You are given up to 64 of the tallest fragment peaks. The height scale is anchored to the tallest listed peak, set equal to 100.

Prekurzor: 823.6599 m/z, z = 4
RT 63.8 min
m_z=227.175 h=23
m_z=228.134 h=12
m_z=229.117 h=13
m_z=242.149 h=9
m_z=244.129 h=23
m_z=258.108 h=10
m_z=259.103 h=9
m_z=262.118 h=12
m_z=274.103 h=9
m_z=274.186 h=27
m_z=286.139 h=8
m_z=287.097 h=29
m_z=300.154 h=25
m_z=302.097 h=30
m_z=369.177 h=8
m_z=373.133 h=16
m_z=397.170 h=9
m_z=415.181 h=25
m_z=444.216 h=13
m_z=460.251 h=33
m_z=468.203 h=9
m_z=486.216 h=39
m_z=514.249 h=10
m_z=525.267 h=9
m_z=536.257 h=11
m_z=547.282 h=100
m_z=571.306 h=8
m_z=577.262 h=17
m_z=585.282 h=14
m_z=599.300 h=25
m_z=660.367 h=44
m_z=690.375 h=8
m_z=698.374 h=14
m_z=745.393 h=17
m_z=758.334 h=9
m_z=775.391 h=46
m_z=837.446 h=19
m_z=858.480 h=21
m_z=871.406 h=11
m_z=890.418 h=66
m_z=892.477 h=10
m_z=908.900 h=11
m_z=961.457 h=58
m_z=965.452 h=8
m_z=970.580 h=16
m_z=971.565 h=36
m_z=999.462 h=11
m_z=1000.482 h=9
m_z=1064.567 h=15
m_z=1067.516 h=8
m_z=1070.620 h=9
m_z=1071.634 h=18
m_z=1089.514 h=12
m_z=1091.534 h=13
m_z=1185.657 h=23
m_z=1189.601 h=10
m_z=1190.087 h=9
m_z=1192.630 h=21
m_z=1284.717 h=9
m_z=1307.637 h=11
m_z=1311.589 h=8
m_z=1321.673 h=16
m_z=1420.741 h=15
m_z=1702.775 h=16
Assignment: ALDDALVSEGGIVLVHPTC(+57.02)GPTQADDISGEVR
Certainty: fairly confident, 90%
Close rivals: n/a
Mods: carbamidomethylation on C19
Formula: C139H227N39O51S
Calculated monoisotopic mass: 3290.6089 Da
Error: +0.5 ppm
Bond coverage: 14 of 31
Protein match: sulfate adenylyltransferase (PHATRDRAFT_42282, B7GA44)
Residues the ladder does not order: A1-D3, S8-H16, P17-T22, G29-E30, V31-R32
Annotation: y(2) (274.19), y(4) (460.25), y(5) (547.28), y(6) (660.37), y(7) (775.39), y(8) (890.42), y(9) (961.46), y(10) (1089.51), y(16) (1702.78), b(3) (300.15), b(4) (415.18), b(5) (486.22), b(6) (599.30), b(7) (698.37), y(10)-H2O++ (536.26), y(20)-NH3++ (1067.52), b(4)-H2O (397.17), b(5)-H2O (468.20), a(6) (571.31), int GGI (228.13), int LD (229.12), int SEG (274.10), int GEV (286.14), int DDA (302.10)

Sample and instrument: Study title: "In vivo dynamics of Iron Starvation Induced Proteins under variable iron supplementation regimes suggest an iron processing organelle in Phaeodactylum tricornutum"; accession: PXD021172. This one is from Phaeodactylum tricornutum. Sample details: material: cells. Digestion protease: trypsin. The experiment used Q Exactive Plus as its mass spectrometer.